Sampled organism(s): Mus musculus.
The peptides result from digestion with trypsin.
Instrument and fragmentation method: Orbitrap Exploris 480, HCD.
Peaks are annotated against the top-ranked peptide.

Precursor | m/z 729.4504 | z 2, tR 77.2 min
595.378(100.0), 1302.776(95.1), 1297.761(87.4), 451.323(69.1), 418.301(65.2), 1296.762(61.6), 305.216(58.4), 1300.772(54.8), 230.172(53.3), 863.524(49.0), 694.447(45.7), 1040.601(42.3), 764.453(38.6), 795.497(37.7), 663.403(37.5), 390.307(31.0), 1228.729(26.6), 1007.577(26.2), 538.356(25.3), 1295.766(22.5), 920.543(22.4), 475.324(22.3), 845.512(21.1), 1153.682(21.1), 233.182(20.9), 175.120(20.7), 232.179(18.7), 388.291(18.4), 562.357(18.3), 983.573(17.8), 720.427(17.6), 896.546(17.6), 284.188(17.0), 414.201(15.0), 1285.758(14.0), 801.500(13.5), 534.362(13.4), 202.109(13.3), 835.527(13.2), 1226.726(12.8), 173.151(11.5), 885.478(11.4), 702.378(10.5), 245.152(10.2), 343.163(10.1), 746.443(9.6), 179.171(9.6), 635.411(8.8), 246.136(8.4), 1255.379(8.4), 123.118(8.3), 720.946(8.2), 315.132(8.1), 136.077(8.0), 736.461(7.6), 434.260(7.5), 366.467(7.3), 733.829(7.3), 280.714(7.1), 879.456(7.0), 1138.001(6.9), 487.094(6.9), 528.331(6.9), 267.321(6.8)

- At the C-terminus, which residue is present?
  Lysine, symbol K.

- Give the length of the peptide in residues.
  A total of 9 residues.

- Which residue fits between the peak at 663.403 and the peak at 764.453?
  The observed gap, 101.050, agrees with the residue mass of threonine (T), 101.048.

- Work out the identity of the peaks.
  m/z 595.38: y3
m/z 451.32: y1
m/z 418.30: b1
m/z 305.22: intact tag
m/z 863.52: b6
m/z 694.45: y4
m/z 1040.60: y8
m/z 764.45: b5
m/z 795.50: y5
m/z 663.40: b4
m/z 390.31: a1
m/z 1007.58: b8
m/z 538.36: y2
m/z 920.54: b7
m/z 475.32: b2
m/z 845.51: b6-H2O
m/z 562.36: b3
m/z 983.57: y7
m/z 896.55: y6
m/z 534.36: a3
m/z 835.53: a6
m/z 746.44: b5-H2O
m/z 635.41: a4
m/z 736.46: a5

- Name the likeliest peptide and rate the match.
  {"[TMTpro]-LGSTTVGSK[TMTpro]": "99%"}

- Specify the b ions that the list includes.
  b1, b2, b3, b4, b5, b6, b7 and b8.